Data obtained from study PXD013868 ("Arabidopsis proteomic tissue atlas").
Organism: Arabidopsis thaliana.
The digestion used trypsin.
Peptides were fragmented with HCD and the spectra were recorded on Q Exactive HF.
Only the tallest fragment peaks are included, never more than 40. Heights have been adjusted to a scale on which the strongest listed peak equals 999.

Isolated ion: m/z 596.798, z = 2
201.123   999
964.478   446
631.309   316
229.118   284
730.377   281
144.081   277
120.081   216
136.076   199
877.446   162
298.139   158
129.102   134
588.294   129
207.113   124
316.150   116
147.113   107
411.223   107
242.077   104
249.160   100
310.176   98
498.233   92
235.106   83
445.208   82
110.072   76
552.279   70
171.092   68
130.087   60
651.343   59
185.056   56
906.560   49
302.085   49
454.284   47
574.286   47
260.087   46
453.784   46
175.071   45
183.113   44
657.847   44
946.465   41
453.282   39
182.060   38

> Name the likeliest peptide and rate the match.
DLSFVGYTYK - 0.99

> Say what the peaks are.
120.081 = immonium F; 129.102 = y1-H2O; 130.087 = y1-NH3; 136.076 = immonium Y; 147.113 = y1; 201.123 = a2; 207.113 = internal SF-CO; 229.118 = b2; 235.106 = internal SF; 298.139 = b3-H2O; 310.176 = y2; 316.150 = b3; 411.223 = y3; 445.208 = b4-H2O; 574.286 = y4; 631.309 = y5; 730.377 = y6; 877.446 = y7; 946.465 = y8-H2O; 964.478 = y8